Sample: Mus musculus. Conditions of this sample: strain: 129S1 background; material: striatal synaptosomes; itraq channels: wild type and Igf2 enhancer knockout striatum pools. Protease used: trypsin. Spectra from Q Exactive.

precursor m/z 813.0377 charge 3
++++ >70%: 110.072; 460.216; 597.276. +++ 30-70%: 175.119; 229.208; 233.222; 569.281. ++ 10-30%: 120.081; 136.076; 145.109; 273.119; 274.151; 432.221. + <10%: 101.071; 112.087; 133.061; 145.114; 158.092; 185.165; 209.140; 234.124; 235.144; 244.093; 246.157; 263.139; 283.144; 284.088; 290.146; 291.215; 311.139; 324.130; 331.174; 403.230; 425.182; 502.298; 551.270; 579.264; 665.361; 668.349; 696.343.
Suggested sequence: (+144.10)-EGEHVIDQGDDGDNFYVIDR [very high]
Formula: C101[13C]3H153N28[15N]O39 | Calculated monoisotopic mass: 2436.0951 Da | Precursor mass error: -1.6 ppm | Bond coverage: 10 of 19 | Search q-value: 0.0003 | Protein match: cAMP-dependent protein kinase type II-beta regulatory subunit (Prkar2b, P31324) | Position in protein: 175-194
Explained peaks: 101.071 [immonium Q], 110.072 [immonium H], 112.087 [immonium R-NH3], 120.081 [immonium F], 136.076 [immonium Y], 145.109 [intact tag], 158.092 [y1-NH3], 175.119 [y1], 235.144 [int YV-CO], 244.093 [int DQ], 246.157 [a1], 263.139 [int YV], 273.119 [y2-NH3], 274.151 [b1], 283.144 [int FY-CO], 290.146 [y2], 311.139 [int FY], 324.130 [int GEH], 331.174 [b2], 403.230 [y3], 425.182 [int NFY], 432.221 [a3], 460.216 [b3], 502.298 [y4], 569.281 [a4], 579.264 [b4-H2O], 597.276 [b4], 665.361 [y5], 668.349 [a5], 696.343 [b5]